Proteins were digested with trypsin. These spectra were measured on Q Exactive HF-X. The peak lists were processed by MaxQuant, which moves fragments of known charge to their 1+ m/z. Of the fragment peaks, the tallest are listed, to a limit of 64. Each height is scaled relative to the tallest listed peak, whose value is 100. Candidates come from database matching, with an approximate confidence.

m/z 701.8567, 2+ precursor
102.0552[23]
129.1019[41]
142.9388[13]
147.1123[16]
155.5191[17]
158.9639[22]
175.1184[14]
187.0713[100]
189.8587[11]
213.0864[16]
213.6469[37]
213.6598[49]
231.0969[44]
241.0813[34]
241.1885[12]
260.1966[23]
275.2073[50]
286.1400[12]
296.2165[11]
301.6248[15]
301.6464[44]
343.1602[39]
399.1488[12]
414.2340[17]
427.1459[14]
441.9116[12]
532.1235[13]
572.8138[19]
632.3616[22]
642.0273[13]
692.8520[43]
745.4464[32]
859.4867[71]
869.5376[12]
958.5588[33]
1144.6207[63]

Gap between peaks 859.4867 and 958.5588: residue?
The two peaks differ by 99.0721; this matches valine (V), residue mass 99.0684.

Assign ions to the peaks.
a1 102.06 | y1-18 129.10 | y1 147.11 | int(EG) 187.07 | a2 231.10 | b2-18 241.08 | y2 275.21 | int(GEV) 286.14 | int(EVN) 343.16 | b4-18 427.15 | y10^2+ 572.81 | y5 632.36 | precursor-18^2+ 692.85 | y6 745.45 | y7 859.49 | y8 958.56 | y10 1144.62

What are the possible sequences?
EEGEVNIELDKK - very high